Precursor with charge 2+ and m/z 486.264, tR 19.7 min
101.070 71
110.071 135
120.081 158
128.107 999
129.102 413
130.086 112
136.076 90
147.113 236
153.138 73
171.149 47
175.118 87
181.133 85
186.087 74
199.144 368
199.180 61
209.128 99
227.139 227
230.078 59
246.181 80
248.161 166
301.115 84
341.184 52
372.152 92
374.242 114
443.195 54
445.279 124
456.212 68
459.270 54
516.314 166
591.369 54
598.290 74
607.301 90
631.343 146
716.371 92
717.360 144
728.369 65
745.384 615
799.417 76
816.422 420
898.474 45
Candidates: {"(ac)-LANDAAQVK": "99%"}
PTMs: acetylation on the N-terminus; Matched intensity: 76%; Backbone bonds with an ion: 8 of 8; Protein: ATP-dependent translocase ABCB1 (ABCB1, P08183); Organism: Homo sapiens; Observed mass: 970.513 Da
Explained peaks: 147.113 -> y1, 246.181 -> y2, 374.242 -> y3, 445.279 -> y4, 516.314 -> y5, 631.343 -> y6, 745.384 -> y7, 816.422 -> y8, 227.139 -> b2, 341.184 -> b3, 456.212 -> b4, 598.290 -> b6, 129.102 -> y1-H2O, 130.086 -> y1-NH3, 728.369 -> y7-NH3, 209.128 -> b2-H2O, 128.107 -> a1, 199.144 -> a2, 186.087 -> internal AN, 230.078 -> internal ND, 301.115 -> internal AND, 372.152 -> internal ANDA, 101.070 -> imm. Q

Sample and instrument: Origin (species): Homo sapiens. The proteins underwent trypsin digestion. Note that fragmentation was by HCD.